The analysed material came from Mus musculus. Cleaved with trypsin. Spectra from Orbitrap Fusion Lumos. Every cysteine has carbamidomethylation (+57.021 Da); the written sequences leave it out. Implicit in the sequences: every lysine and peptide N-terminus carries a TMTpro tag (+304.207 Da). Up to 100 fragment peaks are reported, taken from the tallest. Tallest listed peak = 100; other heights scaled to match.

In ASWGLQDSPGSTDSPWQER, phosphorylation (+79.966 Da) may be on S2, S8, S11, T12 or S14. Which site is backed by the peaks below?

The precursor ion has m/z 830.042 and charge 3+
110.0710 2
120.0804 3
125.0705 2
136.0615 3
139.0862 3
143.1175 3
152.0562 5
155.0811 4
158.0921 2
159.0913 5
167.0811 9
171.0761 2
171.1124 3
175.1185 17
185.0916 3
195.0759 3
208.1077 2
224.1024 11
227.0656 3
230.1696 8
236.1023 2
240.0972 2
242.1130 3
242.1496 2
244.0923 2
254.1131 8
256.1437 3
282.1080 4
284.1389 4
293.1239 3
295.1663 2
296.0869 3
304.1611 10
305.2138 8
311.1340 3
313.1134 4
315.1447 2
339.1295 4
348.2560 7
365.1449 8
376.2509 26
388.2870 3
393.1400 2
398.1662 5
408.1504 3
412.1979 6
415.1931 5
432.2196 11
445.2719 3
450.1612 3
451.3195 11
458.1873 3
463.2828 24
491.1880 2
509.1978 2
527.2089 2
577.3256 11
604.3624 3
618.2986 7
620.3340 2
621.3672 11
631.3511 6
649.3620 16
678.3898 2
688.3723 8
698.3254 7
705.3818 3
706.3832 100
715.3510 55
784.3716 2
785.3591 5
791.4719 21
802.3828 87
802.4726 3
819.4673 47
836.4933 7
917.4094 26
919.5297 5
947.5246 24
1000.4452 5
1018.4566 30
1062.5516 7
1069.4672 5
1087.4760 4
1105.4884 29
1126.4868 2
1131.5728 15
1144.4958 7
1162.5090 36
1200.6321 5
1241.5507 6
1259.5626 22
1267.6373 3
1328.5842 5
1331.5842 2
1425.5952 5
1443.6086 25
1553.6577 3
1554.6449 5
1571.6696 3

Placement on S8 fits y9 at 1105.4884, y10 at 1162.5090 and y11 at 1259.5626; placement on S11 does not. Judged by y8 at 1018.4566, y9 at 1105.4884 and y10 at 1162.5090, the fit is to S8 and not to T12. Agreement with b2 at 463.2828, b4 at 706.3832 and b5 at 819.4673 is found for S8 but not for S2. The modification is assigned to S8: ASWGLQDS[Phospho]PGSTDSPWQER.

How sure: very strong
Interpreted peaks: int GL-CO 143.1175, int PG 155.0811, y1-NH3 158.0921, W immonium 159.0913, int SP-H2O 167.0811, int GL 171.1124, y1 175.1185, int SP 185.0916, int PGS-H2O 224.1024, int PGS 242.1130, int LQ 242.1496, int QD 244.0923, int PW-CO 256.1437, int PW 284.1389, y2 304.1611, intact tag 305.2138, int WQ 315.1447, a1 348.2560, b1 376.2509, int PWQ 412.1979, y3-NH3 415.1931, y3 432.2196, b2-H2O 445.2719, int PGSTD 458.1873, b2 463.2828, y4 618.2986, a3 621.3672, b3-H2O 631.3511, b3 649.3620, a4 678.3898, b4-H2O 688.3723, y5-NH3 698.3254, b4 706.3832, y5 715.3510, y6-H2O 784.3716, y6-NH3 785.3591, a5 791.4719, y6 802.3828, b5 819.4673, y7 917.4094, a6 919.5297, b6 947.5246, y8-H2O 1000.4452, y8 1018.4566, b7 1062.5516, y9-H2O 1087.4760, y9 1105.4884, b8-H3PO4 1131.5728, y10-H2O 1144.4958, y10 1162.5090, y11-H2O 1241.5507, y11 1259.5626, y12-H3PO4 1328.5842, y13-H3PO4 1443.6086, y14-H3PO4 1571.6696